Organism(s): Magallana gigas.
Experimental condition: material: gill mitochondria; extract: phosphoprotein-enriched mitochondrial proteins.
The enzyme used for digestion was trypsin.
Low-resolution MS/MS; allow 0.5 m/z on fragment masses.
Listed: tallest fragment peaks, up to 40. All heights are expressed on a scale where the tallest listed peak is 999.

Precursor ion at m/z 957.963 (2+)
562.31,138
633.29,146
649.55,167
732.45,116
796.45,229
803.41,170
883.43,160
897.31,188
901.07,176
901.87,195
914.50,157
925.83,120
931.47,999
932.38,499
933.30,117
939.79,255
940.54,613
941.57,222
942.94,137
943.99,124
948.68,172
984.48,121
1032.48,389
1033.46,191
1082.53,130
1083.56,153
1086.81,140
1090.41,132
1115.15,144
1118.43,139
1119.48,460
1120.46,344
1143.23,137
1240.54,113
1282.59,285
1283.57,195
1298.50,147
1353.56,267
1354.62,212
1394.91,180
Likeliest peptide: SDFLVAYSTPEGSLSWR (prob. 0.90)
Mods: none
Chemical formula: C87H127N21O28
Intensity explained: 51%
Order taken from the database: S1-V5, P10-R17
Matched peaks: 562.31 b5 | 633.29 b6 | 796.45 b7 | 883.43 b8 | 914.50 y16 2+ or y8-NH3 | 931.47 y8 | 932.38 y8 13C | 984.48 b9 | 1032.48 y9 | 1033.46 y9 13C | 1119.48 y10 | 1120.46 y10 13C | 1282.59 y11 | 1283.57 y11 13C | 1353.56 y12